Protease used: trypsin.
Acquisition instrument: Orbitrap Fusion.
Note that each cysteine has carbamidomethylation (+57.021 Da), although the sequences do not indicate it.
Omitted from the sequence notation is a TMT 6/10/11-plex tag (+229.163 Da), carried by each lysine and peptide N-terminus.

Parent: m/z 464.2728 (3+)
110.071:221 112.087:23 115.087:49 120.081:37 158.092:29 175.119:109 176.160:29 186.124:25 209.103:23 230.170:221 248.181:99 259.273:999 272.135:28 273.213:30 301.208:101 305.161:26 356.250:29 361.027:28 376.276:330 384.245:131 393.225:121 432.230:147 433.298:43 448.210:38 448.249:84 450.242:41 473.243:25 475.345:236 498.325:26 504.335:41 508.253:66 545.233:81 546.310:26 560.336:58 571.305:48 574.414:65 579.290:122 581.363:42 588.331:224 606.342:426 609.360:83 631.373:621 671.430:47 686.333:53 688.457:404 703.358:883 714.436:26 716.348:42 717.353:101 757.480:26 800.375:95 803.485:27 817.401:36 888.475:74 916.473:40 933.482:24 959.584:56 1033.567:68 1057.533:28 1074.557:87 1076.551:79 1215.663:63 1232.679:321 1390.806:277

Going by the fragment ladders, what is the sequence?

A precursor at m/z 464.2728 with charge 3+ means a neutral mass of 1389.797 Da.

For the y series, read from the C-terminus and start from water plus a proton (19.018):
y1 376.276: +357.258 = K(+229.16)
y2 475.345: +99.069 = V
y3 574.414: +99.069 = V
y4 688.457: +114.043 = N
y5 803.485: +115.028 = D
y6 959.584: +156.099 = R
What is left from the last y ion to MH+: 431.22 = possibly D + S, after taking off the terminal +229.16 (order not shown)

We read the b series from the N-terminus, starting from a proton (1.007):
b2 432.230: +431.223 = possibly A + M, or D + S, after taking off the terminal +229.16 (order not shown)
b3 588.331: +156.101 = R
b4 703.358: +115.027 = D
b5 817.401: +114.043 = N
b6 916.473: +99.072 = V
(MH+ - H2O) less the final b ion: 456.32 = possibly K(+229.16) + V (order not shown)

Putting the steps together: (431.223 Da)RDNVVK. This is not a full sequence.

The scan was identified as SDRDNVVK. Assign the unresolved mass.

(+229.16)-SD accounts for the 431.223 gap (calc. 431.222).
Peptide mass: 1389.798 Da (calculated).

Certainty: almost certain, 99%
Annotated peaks:
y1	376.28
y2	475.35
y3	574.41
y4	688.46
y5	803.49
y6	959.58
b2	432.23
b3	588.33
b4	703.36
b5	817.40
b6	916.47
y4-17	671.43
b3-17	571.31
b4-17	686.33
b5-17	800.38
a3	560.34
a6	888.48
precursor	1390.81
imm R-17	112.09
tag ion	230.17
Probable co-eluting peptide: AM(+15.99)PQHADAFR (3+, m/z 463.57): y1 175.12, y3 393.23, y4 508.25, y5 579.29, y6 716.35